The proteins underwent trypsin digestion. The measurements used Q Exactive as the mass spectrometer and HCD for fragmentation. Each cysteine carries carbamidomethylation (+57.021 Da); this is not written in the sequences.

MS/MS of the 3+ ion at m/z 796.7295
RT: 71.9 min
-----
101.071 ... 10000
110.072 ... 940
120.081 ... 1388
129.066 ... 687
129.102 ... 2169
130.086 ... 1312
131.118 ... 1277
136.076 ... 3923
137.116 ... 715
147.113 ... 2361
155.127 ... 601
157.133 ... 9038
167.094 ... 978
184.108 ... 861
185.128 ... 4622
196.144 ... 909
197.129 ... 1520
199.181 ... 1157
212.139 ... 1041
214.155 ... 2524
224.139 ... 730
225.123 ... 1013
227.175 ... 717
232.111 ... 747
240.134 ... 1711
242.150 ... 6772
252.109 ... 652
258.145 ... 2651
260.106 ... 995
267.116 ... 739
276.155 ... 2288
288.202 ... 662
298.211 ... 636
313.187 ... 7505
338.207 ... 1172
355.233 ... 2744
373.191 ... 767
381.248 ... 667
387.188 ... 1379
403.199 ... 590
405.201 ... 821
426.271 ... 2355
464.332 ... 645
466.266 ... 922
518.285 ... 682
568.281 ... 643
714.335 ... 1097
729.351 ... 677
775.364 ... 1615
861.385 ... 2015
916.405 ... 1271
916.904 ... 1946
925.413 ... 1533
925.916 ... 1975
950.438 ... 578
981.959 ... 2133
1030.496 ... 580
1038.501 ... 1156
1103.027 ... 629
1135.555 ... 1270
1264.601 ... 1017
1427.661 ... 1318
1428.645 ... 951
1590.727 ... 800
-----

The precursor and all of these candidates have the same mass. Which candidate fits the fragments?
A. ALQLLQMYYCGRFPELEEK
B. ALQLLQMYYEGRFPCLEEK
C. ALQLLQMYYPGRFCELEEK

Choice B, ALQLLQMYYEGRFPCLEEK. b and y ions matched to peaks: 15 for A, 18 for B and 15 for C.

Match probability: 99%
Peak labels: y1 +K (147.113), y2 +E (276.155), y3 +E (405.201), y4 +L (518.285), y6 +PC (775.364), y9 +GRF (1135.555), y9++ (568.281), y10 +E (1264.601), y11 +Y (1427.661), y11++ (714.335), y12 +Y (1590.727), y13++ +M (861.385), y14++ +Q (925.413), y15++ +L (981.959), y16++ +L (1038.501), b2 +AL (185.128), b3 +Q (313.187), b4 +L (426.271), y1-H2O (129.102), y1-NH3 (130.086), y2-H2O (258.145), y3-H2O (387.188), y14-H2O++ (916.405), y14-NH3++ (916.904), a2 (157.133), internal LL-CO (199.181), internal LQ-CO (214.155), internal LL (227.175), internal QM-CO (232.111), internal LQ (242.150), internal QM (260.106), internal LQL (355.233), internal LQM (373.191), Imm-Q (101.071), Imm-F (120.081), Imm-Y (136.076), y14++ isotope (925.916)